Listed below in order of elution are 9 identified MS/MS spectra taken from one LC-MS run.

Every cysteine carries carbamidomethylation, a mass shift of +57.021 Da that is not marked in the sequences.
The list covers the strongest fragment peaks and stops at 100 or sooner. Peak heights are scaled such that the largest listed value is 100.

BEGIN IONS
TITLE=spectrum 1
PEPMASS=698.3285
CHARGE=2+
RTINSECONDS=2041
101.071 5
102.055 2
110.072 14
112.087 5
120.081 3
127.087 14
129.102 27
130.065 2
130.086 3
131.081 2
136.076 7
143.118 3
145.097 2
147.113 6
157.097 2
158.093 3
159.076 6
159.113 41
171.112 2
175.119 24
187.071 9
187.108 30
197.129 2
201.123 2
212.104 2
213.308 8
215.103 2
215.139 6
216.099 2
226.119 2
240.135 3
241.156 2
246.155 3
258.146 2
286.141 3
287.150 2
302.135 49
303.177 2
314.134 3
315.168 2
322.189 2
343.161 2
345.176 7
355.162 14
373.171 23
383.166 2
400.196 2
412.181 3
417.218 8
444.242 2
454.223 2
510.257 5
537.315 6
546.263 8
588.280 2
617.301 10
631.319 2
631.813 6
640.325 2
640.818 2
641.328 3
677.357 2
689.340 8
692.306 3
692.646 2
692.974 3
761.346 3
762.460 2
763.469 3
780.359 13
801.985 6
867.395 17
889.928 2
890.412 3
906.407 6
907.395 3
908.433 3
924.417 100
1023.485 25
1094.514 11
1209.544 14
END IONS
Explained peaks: 175.119 [y1], 303.177 [y2], 417.218 [y3], 546.263 [y4], 617.301 [y5], 780.359 [y6], 867.395 [y7], 924.417 [y8], 1023.485 [y9], 1094.514 [y10], 1209.544 [y11], 187.108 [b2], 302.135 [b3], 373.171 [b4], 158.093 [y1-NH3], 400.196 [y3-NH3], 906.407 [y8-H2O], 907.395 [y8-NH3], 355.162 [b4-H2O], 761.346 [b8-H2O], 159.113 [a2], 345.176 [a4], 129.102 [internal-VG-CO], 143.118 [internal-AV-CO], 157.097 [internal-VG], 159.076 [internal-DA-CO], 171.112 [internal-AV], 187.071 [internal-DA], 215.103 [internal-VD], 286.141 [internal-VDA], 315.168 [internal-AVGS], 343.161 [internal-DAVG], 101.071 [imm. Q], 102.055 [imm. E], 112.087 [imm. R-NH3], 136.076 [imm. Y]
Top candidate: SVDAVGSYAENQR
Confidence in the match: secure

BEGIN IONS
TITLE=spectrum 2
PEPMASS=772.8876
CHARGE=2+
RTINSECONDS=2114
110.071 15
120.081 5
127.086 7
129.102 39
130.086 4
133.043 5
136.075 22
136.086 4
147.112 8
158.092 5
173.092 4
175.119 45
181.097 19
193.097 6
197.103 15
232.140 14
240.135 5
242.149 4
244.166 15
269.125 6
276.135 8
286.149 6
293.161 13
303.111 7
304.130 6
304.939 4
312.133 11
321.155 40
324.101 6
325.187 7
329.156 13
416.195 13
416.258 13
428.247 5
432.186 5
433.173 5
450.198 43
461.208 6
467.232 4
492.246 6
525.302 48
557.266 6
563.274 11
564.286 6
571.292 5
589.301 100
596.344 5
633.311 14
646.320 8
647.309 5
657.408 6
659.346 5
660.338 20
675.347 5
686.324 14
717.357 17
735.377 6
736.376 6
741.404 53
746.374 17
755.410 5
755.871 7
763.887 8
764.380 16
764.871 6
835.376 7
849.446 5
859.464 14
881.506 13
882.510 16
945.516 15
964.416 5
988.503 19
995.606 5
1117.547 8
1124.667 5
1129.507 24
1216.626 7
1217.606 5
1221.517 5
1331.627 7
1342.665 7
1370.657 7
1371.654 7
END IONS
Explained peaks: 175.119 [y1], 416.258 [y3], 659.346 [y6], 746.374 [y7], 859.464 [y8], 988.503 [y9], 1117.547 [y10], 1216.626 [y11], 1331.627 [y12], 329.156 [b3], 557.266 [b5], 1129.507 [b11], 1370.657 [b13], 158.092 [y1-NH3], 286.149 [y2-NH3], 735.377 [y13-H2O^2], 197.103 [b2-NH3], 312.133 [b3-NH3], 1342.665 [a13], 763.887 [p-H2O^2], 764.380 [p-NH3^2], 1371.654 [b13 M+1]
Top candidate: GRDVEELSGGELQR
Confidence in the match: secure

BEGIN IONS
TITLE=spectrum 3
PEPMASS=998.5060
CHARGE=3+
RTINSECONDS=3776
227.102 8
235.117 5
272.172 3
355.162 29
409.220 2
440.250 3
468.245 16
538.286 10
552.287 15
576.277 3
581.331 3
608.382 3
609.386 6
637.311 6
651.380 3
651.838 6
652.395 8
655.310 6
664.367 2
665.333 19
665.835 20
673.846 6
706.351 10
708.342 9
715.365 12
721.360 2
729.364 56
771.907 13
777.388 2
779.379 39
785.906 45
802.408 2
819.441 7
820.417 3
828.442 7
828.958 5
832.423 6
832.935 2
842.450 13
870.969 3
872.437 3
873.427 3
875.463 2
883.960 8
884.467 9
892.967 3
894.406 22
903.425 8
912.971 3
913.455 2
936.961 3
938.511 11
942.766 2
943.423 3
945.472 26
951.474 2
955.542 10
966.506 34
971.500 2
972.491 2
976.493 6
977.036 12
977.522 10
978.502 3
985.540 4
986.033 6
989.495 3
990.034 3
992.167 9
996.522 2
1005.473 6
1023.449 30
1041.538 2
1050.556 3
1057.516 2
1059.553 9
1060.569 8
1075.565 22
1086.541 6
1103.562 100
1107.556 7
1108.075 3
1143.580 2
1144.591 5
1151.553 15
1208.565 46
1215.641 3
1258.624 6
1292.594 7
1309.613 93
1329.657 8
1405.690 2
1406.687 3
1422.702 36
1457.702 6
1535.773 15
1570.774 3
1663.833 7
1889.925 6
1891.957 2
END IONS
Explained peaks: 409.220 [y3], 637.311 [y5], 708.342 [y6], 779.379 [y7], 894.406 [y8], 1023.449 [y9], 1151.553 [y10], 576.277 [y10^2], 1208.565 [y11], 1309.613 [y12], 655.310 [y12^2], 1422.702 [y13], 1535.773 [y14], 1663.833 [y15], 832.423 [y15^2], 1889.925 [y17], 945.472 [y17^2], 706.351 [b6], 819.441 [b7], 966.506 [b8], 1103.562 [b9], 552.287 [b9^2], 1329.657 [b11], 665.333 [b11^2], 1457.702 [b12], 729.364 [b12^2], 785.906 [b13^2], 842.450 [b14^2], 892.967 [b15^2], 985.540 [b17^2], 1107.556 [b19^2], 1292.594 [y12-NH3], 936.961 [y17-NH3^2], 802.408 [b7-NH3], 1086.541 [b9-NH3], 777.388 [b13-NH3^2], 883.960 [b15-H2O^2], 884.467 [b15-NH3^2], 912.971 [b16-NH3^2], 1041.538 [b18-NH3^2], 938.511 [a8], 1075.565 [a9], 992.167 [p-H2O^3], 227.102 [internal-PE], 235.117 [internal-HP], 355.162 [internal-PEQ], 468.245 [internal-PEQL], 581.331 [internal-PEQLI], 665.835 [b11^2 M+1], 986.033 [b17^2 M+1]
Top candidate: TGIYRDLFHPEQLITGKEDAANNYAR isolated at M+1
Confidence in the match: probable

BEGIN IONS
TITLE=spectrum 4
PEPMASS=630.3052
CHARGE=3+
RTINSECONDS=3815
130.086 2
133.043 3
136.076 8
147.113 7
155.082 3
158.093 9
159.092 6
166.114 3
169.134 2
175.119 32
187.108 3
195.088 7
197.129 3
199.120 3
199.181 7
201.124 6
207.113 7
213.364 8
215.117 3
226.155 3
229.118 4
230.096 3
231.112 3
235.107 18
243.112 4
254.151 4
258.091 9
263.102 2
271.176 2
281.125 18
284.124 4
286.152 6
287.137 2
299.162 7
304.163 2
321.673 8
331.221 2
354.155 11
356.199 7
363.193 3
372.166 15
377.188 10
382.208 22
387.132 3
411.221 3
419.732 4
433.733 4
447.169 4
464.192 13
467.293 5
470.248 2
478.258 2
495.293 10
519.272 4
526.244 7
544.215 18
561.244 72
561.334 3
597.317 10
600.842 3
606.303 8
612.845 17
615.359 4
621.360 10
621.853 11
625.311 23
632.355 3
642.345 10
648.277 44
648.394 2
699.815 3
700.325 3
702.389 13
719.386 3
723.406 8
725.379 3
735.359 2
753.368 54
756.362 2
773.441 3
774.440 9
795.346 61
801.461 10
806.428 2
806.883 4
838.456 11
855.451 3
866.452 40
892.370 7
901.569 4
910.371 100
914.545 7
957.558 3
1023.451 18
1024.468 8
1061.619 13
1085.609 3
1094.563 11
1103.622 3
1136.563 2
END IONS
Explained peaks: 175.119 [y1], 304.163 [y2], 464.192 [y3], 561.244 [y4], 281.125 [y4^2], 648.277 [y5], 795.346 [y6], 910.371 [y7], 1023.451 [y8], 235.107 [b2], 372.166 [b3], 526.244 [b5], 625.311 [b6], 753.368 [b7], 377.188 [b7^2], 866.452 [b8], 433.733 [b8^2], 1094.563 [b10], 158.093 [y1-NH3], 286.152 [y2-H2O], 287.137 [y2-NH3], 447.169 [y3-NH3], 544.215 [y4-NH3], 892.370 [y7-H2O], 354.155 [b3-H2O], 735.359 [b7-H2O], 207.113 [a2], 597.317 [a6], 838.456 [a8], 155.082 [internal-PG], 201.124 [internal-ID-CO], 229.118 [internal-ID], 230.096 [internal-PC-CO], 254.151 [internal-PGV], 258.091 [internal-PC], 263.102 [internal-DF], 382.208 [internal-PGVQ], 387.132 [internal-PCE], 495.293 [internal-PGVQL], 133.043 [imm. C(cam)]
Top candidate: FSHPGVQLIDFSPCER
Confidence in the match: secure

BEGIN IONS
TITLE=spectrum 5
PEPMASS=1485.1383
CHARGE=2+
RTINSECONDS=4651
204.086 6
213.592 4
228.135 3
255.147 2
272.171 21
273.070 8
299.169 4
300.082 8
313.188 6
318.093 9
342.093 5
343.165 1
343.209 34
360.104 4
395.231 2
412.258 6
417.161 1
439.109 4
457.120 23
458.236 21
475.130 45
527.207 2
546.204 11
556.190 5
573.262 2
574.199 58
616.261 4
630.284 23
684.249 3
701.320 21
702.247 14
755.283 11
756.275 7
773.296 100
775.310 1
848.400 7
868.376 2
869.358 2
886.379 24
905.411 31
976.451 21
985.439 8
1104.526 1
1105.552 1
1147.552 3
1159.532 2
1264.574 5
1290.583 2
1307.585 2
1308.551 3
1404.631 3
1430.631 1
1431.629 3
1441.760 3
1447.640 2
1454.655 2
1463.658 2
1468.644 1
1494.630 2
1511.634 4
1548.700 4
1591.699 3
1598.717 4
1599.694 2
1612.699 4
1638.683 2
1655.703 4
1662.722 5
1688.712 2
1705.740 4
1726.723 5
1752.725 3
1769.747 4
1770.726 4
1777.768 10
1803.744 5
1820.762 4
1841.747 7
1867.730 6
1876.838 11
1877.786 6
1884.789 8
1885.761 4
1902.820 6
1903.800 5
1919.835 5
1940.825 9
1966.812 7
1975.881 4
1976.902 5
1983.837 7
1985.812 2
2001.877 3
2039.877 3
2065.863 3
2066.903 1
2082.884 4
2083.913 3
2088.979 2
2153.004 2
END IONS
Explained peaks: 272.171 [y2], 343.209 [y3], 458.236 [y4], 573.262 [y5], 630.284 [y6], 701.320 [y7], 905.411 [y9], 976.451 [y10], 1264.574 [y12], 1726.723 [y17], 1841.747 [y18], 255.147 [y2-NH3], 1404.631 [y14-CH4SO], 1662.722 [y17-CH4SO], 342.093 [internal-DED-H2O], 360.104 [internal-DED]
Top candidate: (ac)-CDEDVAALVIDNGSGM(ox)CKAGFAGDDAPR
Confidence in the match: secure

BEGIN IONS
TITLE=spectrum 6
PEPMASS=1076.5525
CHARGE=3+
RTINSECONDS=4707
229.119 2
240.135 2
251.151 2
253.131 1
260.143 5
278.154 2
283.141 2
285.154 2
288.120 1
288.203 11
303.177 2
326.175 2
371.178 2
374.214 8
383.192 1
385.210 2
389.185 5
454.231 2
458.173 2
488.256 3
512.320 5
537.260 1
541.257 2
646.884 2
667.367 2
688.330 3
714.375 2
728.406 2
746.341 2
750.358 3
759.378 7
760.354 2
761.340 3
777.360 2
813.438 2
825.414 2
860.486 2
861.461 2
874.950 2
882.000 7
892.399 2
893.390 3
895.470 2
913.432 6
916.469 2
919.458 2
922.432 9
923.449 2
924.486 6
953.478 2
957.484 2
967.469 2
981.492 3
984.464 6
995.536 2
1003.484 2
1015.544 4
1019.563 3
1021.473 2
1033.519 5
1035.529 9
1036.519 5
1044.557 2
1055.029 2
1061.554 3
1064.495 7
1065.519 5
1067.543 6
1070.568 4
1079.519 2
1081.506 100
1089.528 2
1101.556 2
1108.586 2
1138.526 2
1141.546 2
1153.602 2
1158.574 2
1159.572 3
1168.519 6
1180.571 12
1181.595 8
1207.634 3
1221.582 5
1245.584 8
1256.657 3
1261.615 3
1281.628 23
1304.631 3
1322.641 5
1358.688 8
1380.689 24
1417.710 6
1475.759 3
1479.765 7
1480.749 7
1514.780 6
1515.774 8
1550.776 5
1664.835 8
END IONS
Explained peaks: 303.177 [y2], 374.214 [y3], 750.358 [y6], 913.432 [y7], 984.464 [y8], 1081.506 [y9], 541.257 [y9^2], 1180.571 [y10], 1281.628 [y11], 1380.689 [y12], 1479.765 [y13], 1550.776 [y14], 1664.835 [y15], 1153.602 [y21^2], 260.143 [b2], 389.185 [b3], 488.256 [b4], 688.330 [b6], 759.378 [b7], 922.432 [b8], 1035.529 [b9], 1221.582 [b11], 1322.641 [b12], 874.950 [b16^2], 924.486 [b17^2], 1064.495 [y9-NH3], 995.536 [y18-NH3^2], 1475.759 [y27-H2O^2], 371.178 [b3-H2O], 1304.631 [b12-H2O], 1417.710 [b13-H2O], 1015.544 [b19-H2O^2], 1070.568 [p-H2O^3], 229.119 [internal-EV], 285.154 [internal-NAV], 288.120 [internal-GET]
Top candidate: MKEVAEAYLGETIKNAVVTVPAYFNDAQR
Confidence in the match: secure

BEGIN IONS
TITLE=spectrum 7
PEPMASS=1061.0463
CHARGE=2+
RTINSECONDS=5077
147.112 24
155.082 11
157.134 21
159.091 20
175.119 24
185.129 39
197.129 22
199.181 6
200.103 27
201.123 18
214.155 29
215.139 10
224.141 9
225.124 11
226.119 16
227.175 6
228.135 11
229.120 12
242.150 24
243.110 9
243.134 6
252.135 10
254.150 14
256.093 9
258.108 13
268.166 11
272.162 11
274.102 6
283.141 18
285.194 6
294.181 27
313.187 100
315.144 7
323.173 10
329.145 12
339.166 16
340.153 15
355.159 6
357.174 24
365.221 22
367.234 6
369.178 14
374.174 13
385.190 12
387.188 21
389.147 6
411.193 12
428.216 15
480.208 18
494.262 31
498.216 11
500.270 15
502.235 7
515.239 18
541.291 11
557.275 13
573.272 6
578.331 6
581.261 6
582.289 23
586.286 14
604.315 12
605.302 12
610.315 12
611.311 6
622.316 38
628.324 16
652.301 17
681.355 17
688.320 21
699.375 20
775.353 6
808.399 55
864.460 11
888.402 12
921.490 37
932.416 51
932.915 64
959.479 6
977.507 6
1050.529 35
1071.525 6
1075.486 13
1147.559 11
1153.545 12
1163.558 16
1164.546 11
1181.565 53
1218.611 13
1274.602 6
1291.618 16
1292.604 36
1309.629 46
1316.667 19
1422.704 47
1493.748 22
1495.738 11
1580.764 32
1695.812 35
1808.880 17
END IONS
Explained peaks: 147.112 [y1], 294.181 [y2], 365.221 [y3], 494.262 [y4], 622.316 [y5], 808.399 [y6], 921.490 [y7], 1050.529 [y8], 1181.565 [y9], 1309.629 [y10], 1422.704 [y11], 1493.748 [y12], 1580.764 [y13], 1695.812 [y14], 1808.880 [y15], 185.129 [b2], 313.187 [b3], 541.291 [b5], 628.324 [b6], 699.375 [b7], 604.315 [y5-H2O], 605.302 [y5-NH3], 1163.558 [y9-H2O], 1164.546 [y9-NH3], 582.289 [y9-H2O^2], 1291.618 [y10-H2O], 1292.604 [y10-NH3], 610.315 [b6-H2O], 611.311 [b6-NH3], 681.355 [b7-H2O], 157.134 [a2], 285.194 [a3], 200.103 [internal-AQ], 201.123 [internal-LD-CO], 214.155 [internal-QL-CO], 215.139 [internal-EL-CO], 225.124 [internal-EL-H2O], 229.120 [internal-LD], 242.150 [internal-QL], 243.134 [internal-EL], 254.150 [internal-SAI-H2O], 256.093 [internal-DSA-H2O], 258.108 [internal-QE], 272.162 [internal-SAI], 274.102 [internal-DSA], 315.144 [internal-WQ], 329.145 [internal-QEA], 357.174 [internal-QLD], 374.174 [internal-MEL], 387.188 [internal-LDSA], 389.147 [internal-QME], 428.216 [internal-AQLD], 502.235 [internal-IQME], 557.275 [internal-ELWQ], 159.091 [imm. W]
Top candidate: LAQLDSAIQMELWQEAFK
Confidence in the match: probable

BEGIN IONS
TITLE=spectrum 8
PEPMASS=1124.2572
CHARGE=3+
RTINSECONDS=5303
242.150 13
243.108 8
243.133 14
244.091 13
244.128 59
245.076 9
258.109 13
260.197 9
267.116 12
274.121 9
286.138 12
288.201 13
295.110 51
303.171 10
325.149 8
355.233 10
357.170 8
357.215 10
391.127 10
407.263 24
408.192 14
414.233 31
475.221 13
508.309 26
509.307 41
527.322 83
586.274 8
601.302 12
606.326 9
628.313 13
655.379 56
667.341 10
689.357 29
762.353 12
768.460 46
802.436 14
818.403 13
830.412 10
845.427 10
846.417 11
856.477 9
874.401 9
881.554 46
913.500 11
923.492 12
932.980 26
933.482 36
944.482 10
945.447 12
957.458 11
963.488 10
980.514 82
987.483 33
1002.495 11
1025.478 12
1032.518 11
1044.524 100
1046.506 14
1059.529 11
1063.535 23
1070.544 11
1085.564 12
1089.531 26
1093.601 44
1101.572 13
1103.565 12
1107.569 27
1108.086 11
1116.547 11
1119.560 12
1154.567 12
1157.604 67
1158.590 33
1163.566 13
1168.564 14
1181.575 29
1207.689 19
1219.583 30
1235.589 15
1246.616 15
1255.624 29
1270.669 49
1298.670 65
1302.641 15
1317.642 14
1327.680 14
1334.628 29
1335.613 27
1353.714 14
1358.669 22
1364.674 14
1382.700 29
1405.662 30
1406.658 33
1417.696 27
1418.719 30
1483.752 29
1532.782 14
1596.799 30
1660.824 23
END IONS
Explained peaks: 260.197 [y2], 407.263 [y3], 508.309 [y4], 987.483 [y9], 1044.524 [y10], 1157.604 [y11], 1270.669 [y12], 1417.696 [y13], 1660.824 [y15], 944.482 [y17^2], 286.138 [b3], 414.233 [b4], 527.322 [b5], 655.379 [b6], 768.460 [b7], 881.554 [b8], 1107.569 [b19^2], 1358.669 [b25^2], 923.492 [y9-CH4SO], 980.514 [y10-CH4SO], 1093.601 [y11-CH4SO], 1353.714 [y13-CH4SO], 1596.799 [y15-CH4SO], 509.307 [b5-H2O], 355.233 [internal-IQL], 357.215 [internal-DKI], 391.127 [internal-NEM(ox)]
Top candidate: VADKIQLIENMLDKVNEM(ox)IIGGGM(ox)AFTFLK
Confidence in the match: secure

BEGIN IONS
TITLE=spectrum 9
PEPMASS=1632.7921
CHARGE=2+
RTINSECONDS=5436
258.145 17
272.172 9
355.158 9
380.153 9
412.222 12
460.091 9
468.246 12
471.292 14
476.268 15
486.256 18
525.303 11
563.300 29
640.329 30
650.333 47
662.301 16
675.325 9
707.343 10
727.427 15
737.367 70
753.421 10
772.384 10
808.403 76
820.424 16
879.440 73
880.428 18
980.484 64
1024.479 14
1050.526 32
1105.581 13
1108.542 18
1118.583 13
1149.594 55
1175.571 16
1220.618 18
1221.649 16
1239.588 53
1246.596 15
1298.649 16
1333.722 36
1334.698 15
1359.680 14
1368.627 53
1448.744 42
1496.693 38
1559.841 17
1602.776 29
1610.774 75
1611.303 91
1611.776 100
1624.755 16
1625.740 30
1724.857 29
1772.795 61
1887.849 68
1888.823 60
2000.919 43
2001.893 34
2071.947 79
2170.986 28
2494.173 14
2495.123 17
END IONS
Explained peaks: 476.268 [y4], 563.300 [y5], 650.333 [y6], 486.256 [b4], 727.427 [b6], 1050.526 [b8], 1149.594 [b9], 1220.618 [b10], 1333.722 [b11], 1448.744 [b12], 258.145 [y2-H2O], 468.246 [b4-H2O]
Top candidate: DIKEKLCYVALDFDQEM(ox)QIASTSSSLEK
Confidence in the match: probable

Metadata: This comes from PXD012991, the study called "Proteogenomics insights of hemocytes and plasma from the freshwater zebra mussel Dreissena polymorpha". Source organism: Dreissena polymorpha. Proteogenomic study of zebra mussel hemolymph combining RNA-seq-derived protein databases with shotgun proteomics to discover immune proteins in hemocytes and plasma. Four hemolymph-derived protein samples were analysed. Proteins were proteolysed with trypsin. Instrument of acquisition: Q Exactive.